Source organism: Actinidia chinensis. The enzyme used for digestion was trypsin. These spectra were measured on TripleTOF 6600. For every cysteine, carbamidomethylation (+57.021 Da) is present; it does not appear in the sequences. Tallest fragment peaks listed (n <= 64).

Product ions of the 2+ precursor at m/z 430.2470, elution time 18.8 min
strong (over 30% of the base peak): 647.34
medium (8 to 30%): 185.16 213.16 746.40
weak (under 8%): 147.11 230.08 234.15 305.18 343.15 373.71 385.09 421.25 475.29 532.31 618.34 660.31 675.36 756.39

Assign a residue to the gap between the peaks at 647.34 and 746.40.
Gap: 99.06 | Match: valine (V) | Residue mass: 99.07

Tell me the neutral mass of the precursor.
(m/z − 1.00728) × 2 = 858.479 Da.

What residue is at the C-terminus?
Residue: lysine (K).

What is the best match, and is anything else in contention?
1) LVDNIASK (99%)

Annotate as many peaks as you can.
- 147.11: y1+
- 234.15: y2+
- 305.18: y3+
- 532.31: y5+
- 647.34: y6+
- 746.40: y7+
- 373.71: y7++
- 213.16: b2+
- 185.16: a2+

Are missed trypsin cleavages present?
It has none.

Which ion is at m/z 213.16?
What appears at m/z 213.16 is b2+, namely the first 2 residues (LV), charge 1+.

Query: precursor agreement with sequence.
Calc. m/z 430.2478, error -1.9 ppm.

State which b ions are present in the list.
b2.